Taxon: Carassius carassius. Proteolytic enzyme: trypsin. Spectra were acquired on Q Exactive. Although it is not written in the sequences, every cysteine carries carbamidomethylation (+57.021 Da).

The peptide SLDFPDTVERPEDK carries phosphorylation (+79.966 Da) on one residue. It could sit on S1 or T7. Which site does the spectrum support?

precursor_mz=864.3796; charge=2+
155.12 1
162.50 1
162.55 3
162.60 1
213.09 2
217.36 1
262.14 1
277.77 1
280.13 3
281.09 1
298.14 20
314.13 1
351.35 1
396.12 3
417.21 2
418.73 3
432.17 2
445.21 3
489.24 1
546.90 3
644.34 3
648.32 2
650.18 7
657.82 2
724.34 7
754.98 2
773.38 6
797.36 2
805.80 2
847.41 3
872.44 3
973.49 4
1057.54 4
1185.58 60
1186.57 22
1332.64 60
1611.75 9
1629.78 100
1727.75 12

The evidence from y12 2+ at 724.34, y10 at 1185.58 and y11 at 1332.64 fits S1 and not T7. The residue carrying it is S1: S(ph)LDFPDTVERPEDK.

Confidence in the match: almost certain, 99%
Interpreted peaks: int. PD = 213.09; y2 = 262.14; b2 = 281.09; b3-H3PO4 = 298.14; int. PDT = 314.13; b3 = 396.12; b4-H3PO4 = 445.21; y5 = 644.34; y11-H2O 2+ = 657.82; y12 2+ = 724.34; y6 = 773.38; y7 = 872.44; y8 = 973.49; y10 = 1185.58; y11 = 1332.64; prec = 1727.75